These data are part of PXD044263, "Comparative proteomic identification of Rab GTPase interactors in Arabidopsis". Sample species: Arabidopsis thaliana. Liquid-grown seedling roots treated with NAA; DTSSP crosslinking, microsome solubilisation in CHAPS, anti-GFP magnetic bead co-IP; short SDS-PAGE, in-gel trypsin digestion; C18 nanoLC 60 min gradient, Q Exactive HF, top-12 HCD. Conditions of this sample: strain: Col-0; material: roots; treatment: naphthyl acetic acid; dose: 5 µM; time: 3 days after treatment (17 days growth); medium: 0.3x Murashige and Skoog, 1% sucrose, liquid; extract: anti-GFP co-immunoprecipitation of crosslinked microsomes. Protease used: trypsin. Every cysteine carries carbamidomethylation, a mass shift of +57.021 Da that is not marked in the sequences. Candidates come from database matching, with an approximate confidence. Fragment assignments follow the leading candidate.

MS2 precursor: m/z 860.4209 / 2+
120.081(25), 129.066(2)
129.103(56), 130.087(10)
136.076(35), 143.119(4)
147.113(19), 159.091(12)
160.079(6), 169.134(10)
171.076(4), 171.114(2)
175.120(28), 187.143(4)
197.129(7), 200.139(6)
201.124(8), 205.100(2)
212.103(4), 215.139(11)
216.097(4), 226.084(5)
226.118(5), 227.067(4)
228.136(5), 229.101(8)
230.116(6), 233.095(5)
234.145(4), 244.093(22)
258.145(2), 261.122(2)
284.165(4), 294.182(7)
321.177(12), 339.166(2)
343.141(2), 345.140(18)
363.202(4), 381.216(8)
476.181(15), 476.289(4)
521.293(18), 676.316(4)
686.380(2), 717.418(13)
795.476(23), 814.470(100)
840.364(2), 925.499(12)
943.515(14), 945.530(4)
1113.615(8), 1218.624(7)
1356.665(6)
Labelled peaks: {"147.113": "y1 +K", "234.145": "y2 +S", "321.177": "y3 +S", "521.293": "y5 +SI", "717.418": "y7 +PV", "814.470": "y8 +P", "943.515": "y9 +E", "1113.615": "y11 +GI", "233.095": "b2 +MT", "476.181": "b4 +QD", "129.103": "y1-H2O", "130.087": "y1-NH3", "925.499": "y9-H2O", "343.141": "b3-H2O", "205.100": "a2", "294.182": "internal PPV", "345.140": "internal TQD", "381.216": "internal PPVS"}
Sequence: MTQDMGIEPPVSISSK
Confidence: 0.99
Modified residues: none
Calculated mass: 1718.8219 Da
Backbone bonds with an ion: 10 of 15
Measured neutral mass: 1718.827 Da
Residues the ladder does not order: M1-T2, Q3-D4, G6-I7, P10-V11, S12-I13